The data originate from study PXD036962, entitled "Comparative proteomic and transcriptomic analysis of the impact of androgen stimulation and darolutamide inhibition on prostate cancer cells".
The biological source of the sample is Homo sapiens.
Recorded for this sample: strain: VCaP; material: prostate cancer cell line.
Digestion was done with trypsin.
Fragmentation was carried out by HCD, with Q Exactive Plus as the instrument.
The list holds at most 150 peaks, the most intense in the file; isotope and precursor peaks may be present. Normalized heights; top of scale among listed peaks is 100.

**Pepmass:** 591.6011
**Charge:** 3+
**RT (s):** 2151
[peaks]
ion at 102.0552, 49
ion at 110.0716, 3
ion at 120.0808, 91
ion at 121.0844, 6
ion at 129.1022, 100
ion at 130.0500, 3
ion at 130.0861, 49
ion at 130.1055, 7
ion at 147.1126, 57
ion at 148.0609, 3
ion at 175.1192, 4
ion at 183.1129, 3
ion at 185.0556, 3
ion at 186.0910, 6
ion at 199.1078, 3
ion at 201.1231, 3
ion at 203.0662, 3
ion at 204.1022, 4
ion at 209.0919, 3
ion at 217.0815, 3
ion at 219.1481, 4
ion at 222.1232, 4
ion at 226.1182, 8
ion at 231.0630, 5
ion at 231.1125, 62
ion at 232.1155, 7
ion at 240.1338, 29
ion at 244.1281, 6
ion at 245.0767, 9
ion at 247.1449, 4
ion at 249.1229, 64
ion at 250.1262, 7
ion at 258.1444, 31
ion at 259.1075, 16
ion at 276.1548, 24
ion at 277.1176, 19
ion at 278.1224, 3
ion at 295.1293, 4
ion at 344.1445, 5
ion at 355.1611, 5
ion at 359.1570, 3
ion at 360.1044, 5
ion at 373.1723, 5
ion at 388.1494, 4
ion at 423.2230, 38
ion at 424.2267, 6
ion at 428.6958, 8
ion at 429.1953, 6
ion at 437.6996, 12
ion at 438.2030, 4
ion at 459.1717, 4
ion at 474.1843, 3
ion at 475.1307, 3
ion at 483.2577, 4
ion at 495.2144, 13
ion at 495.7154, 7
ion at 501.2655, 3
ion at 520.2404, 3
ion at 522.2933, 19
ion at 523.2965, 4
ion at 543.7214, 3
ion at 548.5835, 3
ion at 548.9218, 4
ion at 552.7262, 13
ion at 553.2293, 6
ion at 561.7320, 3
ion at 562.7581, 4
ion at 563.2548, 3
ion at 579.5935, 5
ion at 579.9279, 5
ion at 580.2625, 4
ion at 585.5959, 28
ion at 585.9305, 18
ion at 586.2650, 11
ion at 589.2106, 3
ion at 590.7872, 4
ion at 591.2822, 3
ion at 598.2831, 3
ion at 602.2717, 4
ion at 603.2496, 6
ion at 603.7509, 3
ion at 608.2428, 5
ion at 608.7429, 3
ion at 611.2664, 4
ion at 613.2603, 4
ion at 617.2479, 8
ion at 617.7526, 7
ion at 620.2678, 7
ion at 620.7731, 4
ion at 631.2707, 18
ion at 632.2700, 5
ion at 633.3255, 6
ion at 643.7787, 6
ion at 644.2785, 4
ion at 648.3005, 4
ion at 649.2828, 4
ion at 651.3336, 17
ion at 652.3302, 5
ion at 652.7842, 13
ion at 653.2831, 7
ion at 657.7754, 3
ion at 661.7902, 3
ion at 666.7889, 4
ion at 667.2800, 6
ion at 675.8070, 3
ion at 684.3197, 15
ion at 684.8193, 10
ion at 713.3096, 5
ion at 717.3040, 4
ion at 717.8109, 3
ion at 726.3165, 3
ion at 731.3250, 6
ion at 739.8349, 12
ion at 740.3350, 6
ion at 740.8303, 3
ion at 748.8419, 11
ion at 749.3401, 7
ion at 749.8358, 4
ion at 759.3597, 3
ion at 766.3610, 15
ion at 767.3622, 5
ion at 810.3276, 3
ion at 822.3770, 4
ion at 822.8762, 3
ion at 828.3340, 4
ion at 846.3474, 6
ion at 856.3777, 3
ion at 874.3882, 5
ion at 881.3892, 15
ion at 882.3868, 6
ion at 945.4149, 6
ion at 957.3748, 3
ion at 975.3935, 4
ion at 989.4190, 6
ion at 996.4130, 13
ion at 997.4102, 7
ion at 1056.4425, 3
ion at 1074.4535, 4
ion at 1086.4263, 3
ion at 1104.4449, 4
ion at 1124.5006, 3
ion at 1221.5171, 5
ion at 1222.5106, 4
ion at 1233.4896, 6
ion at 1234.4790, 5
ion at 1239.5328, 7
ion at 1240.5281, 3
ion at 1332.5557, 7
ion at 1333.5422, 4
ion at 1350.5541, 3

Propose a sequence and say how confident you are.
#1 EFEKDKDDDEVFEK, probability 0.99

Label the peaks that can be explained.
147.1126 y1 | 276.1548 y2 | 423.2230 y3 | 522.2933 y4 | 651.3336 y5 | 766.3610 y6 | 881.3892 y7 | 996.4130 y8 | 1124.5006 y9 | 562.7581 y9++ | 1239.5328 y10 | 620.2678 y10++ | 684.3197 y11++ | 748.8419 y12++ | 822.3770 y13++ | 548.5835 y13+++ | 277.1176 b2 | 649.2828 b5 | 561.7320 b9++ | 129.1022 y1-H2O | 130.0861 y1-NH3 | 258.1444 y2-H2O | 633.3255 y5-H2O | 1221.5171 y10-H2O | 611.2664 y10-H2O++ | 675.8070 y11-NH3++ | 739.8349 y12-H2O++ | 259.1075 b2-H2O | 388.1494 b3-H2O | 631.2707 b5-H2O | 759.3597 b6-H2O | 874.3882 b7-H2O | 437.6996 b7-H2O++ | 989.4190 b8-H2O | 495.2144 b8-H2O++ | 1104.4449 b9-H2O | 552.7262 b9-H2O++ | 1233.4896 b10-H2O | 617.2479 b10-H2O++ | 1332.5557 b11-H2O | 1333.5422 b11-NH3 | 666.7889 b11-H2O++ | 667.2800 b11-NH3++ | 102.0552 a1 | 249.1229 a2 | 585.5959 precursor-H2O+++ | 203.0662 int(DD-CO) | 217.0815 int(DE-CO) | 219.1481 int(VF-CO) | 231.0630 int(DD) | 244.1281 int(KD) | 245.0767 int(DE) | 247.1449 int(VF) | 344.1445 int(DEV) | 355.1611 int(EKD-H2O) | 359.1570 int(DKD) | 360.1044 int(DDE) | 373.1723 int(EKD) | 459.1717 int(DDEV) | 474.1843 int(DKDD) | 475.1307 int(DDDE) | 501.2655 int(EKDK) | 520.2404 int(FEKD) | 120.0808 imm F | 121.0844 imm F M+1 | 130.1055 y1-H2O M+1 | 250.1262 a2 M+1 | 278.1224 b2 M+1 | 424.2267 y3 M+1 | 438.2030 b7-H2O++ M+1 | 495.7154 b8-H2O++ M+1 | 523.2965 y4 M+1 | 548.9218 y13+++ M+1 | 553.2293 b9-H2O++ M+1 | 563.2548 y9++ M+1 | 585.9305 precursor-H2O+++ M+1 | 586.2650 precursor-H2O+++ M+2 | 617.7526 b10-H2O++ M+1 | 620.7731 y10++ M+1 | 632.2700 b5-H2O M+1 | 684.8193 y11++ M+1 | 740.3350 y12-H2O++ M+1 | 740.8303 y12-H2O++ M+2 | 749.3401 y12++ M+1 | 749.8358 y12++ M+2 | 767.3622 y6 M+1 | 822.8762 y13++ M+1 | 882.3868 y7 M+1 | 997.4102 y8 M+1 | 1222.5106 y10-H2O M+1 | 1240.5281 y10 M+1